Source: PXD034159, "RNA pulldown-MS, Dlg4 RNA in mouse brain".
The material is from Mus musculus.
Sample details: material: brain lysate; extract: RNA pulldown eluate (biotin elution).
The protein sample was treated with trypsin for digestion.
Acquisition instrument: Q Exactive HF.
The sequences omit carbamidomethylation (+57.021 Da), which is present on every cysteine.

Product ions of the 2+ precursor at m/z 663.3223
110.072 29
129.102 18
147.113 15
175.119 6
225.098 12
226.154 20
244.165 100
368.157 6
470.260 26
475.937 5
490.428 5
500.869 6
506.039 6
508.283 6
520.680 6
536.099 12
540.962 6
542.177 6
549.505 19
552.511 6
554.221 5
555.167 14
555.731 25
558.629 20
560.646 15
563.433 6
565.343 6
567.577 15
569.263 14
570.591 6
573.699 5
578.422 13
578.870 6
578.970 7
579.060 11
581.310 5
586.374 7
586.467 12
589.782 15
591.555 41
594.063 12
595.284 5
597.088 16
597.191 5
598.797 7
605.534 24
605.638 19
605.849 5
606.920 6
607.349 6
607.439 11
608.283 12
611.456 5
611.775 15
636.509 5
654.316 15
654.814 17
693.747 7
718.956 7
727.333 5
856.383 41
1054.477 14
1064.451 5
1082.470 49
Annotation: y_1-H2O (129.102); y_1 (147.113); y_2-H2O (226.154); y_2 (244.165); y_4 (470.260); b_5 (569.263); y_11-H2O++ (589.782); y_11++ (598.797); precursor-H2O++ (654.316); precursor-NH3++ (654.814); b_7 (727.333); b_8 (856.383); a_10 (1054.477); b_10-H2O (1064.451); b_10 (1082.470)
Assignment: EREPGSAEPEPK (0.99)
Chemical formula: C55H88N16O22 | Calculated mass: 1324.6259 Da | Bonds covered: 6 of 11 | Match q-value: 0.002 | Protein match: OTU domain-containing protein 4 (Otud4, B2RRE7) | Protein positions: 965-976 | Measured neutral mass: 1324.630 Da | Residues whose order the peaks leave open: R2-G5, S6-A7, P9-E10